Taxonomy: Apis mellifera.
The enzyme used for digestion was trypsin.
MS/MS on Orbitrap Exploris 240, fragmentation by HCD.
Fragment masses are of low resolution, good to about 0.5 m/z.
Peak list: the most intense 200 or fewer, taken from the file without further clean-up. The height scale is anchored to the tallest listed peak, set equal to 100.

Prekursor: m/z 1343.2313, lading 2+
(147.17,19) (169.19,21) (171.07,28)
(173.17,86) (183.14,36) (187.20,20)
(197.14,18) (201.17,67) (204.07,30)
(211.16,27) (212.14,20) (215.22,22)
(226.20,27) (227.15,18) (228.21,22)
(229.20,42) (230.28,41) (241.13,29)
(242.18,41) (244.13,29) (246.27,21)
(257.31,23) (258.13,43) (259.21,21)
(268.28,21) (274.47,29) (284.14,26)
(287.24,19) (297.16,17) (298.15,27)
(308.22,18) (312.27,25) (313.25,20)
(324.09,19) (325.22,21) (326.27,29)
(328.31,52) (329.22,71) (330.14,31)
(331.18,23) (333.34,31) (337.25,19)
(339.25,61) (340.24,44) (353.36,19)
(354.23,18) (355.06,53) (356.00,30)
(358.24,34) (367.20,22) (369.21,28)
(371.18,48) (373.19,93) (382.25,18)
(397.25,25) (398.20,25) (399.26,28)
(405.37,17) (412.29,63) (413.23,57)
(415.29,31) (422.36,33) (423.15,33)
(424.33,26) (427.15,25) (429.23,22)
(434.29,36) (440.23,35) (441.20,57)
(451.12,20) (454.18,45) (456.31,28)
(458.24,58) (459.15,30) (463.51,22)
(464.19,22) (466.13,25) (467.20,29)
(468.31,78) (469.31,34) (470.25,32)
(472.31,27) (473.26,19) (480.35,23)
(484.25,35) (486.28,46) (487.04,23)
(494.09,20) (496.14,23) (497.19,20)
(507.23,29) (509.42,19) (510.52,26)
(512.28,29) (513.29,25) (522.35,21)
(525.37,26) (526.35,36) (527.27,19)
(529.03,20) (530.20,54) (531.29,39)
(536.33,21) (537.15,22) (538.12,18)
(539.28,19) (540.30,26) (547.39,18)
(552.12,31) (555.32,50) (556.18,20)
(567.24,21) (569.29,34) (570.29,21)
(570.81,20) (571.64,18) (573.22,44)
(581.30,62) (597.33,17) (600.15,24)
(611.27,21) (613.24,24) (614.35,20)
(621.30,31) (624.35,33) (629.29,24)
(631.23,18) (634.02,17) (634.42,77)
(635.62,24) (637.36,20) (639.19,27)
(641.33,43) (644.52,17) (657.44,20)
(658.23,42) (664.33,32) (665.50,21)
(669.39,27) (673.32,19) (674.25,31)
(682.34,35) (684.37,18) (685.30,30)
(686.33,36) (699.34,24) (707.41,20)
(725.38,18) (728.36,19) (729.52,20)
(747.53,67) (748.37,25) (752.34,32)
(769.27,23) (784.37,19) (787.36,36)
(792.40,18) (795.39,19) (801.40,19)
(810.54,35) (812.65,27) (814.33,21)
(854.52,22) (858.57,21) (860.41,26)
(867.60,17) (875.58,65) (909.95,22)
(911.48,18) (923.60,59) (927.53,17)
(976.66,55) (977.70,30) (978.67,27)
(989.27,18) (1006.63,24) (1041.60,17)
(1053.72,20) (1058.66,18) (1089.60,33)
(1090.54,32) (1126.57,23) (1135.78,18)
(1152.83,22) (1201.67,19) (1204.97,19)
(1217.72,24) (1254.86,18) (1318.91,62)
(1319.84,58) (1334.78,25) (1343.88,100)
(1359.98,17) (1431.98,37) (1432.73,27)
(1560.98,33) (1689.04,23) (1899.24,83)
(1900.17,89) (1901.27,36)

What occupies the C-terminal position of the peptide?
K, that is, lysine.

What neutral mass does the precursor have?
Take the m/z, subtract 1.00728, multiply what remains by 2, and you get 2684.448 Da.

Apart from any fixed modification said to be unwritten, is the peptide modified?
Nope.

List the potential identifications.
SLQEDLTPLQELTQLTQLSLTSVK
How sure: 0.99

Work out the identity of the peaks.
y17 13C: 1900.17
a2: 173.17
y17: 1899.24
y6: 634.42
b3: 329.22
b2: 201.17
y7: 747.53
y8: 875.58
y12: 1318.91
y12 13C: 1319.84
b4: 458.24
y9: 976.66
b5-H2O: 555.32
b5: 573.22
y13: 1431.98
b2-H2O: 183.14
b6: 686.33
y4: 434.29
b7: 787.36
b4-H2O: 440.23
y10: 1089.60
y14: 1560.98
y3: 333.34
y9 13C: 977.70
b6-NH3: 669.39
b3-NH3: 312.27
y7 13C: 748.37
y11: 1217.72
y15: 1689.04
y2-H2O: 228.21
y2: 246.27
y8-NH3: 858.57
y7-H2O: 729.52
y1: 147.17
y5: 547.39

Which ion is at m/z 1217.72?
Ion y11 is the peak at m/z 1217.72: the last 11 residues (QLTQLSLTSVK), charge 1+.

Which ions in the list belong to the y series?
y1, y2, y3, y4, y5, y6, y7, y8, y9, y10, y11, y12, y13, y14, y15 and y17.